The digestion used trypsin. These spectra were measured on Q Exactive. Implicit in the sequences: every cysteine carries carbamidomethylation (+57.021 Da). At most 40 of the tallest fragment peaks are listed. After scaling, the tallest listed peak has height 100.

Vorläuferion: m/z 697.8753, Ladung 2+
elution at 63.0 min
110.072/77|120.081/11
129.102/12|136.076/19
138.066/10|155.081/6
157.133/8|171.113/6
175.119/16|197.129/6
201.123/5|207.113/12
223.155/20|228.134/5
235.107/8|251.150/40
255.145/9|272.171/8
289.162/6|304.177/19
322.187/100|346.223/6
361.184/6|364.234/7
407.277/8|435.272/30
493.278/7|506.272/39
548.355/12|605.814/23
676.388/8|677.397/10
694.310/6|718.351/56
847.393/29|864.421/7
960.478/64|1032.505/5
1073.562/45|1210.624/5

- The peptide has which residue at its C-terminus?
  Arginine [R].

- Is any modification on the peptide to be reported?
  No, nothing to report.

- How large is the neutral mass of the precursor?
  With 1.00728 as the proton mass, (m/z − 1.00728) × 2 = 1393.736 Da.

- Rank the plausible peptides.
  ALHLLEPDFSPR
Estimated probability: 0.99
Other possibilities: nothing close

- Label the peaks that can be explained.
  immonium H at 110.072, immonium F at 120.081, a2 at 157.133, y1 at 175.119, internal-FS-CO at 207.113, internal-LH-CO at 223.155, internal-FS at 235.107, internal-LH at 251.150, y2-NH3 at 255.145, y2 at 272.171, b3-H2O at 304.177, b3 at 322.187, internal-LHL at 364.234, a4 at 407.277, b4 at 435.272, internal-HLLE at 493.278, y4 at 506.272, b5 at 548.355, y10^2 at 605.814, b6 at 677.397, y6 at 718.351, y7 at 847.393, y8 at 960.478, y9 at 1073.562, y10 at 1210.624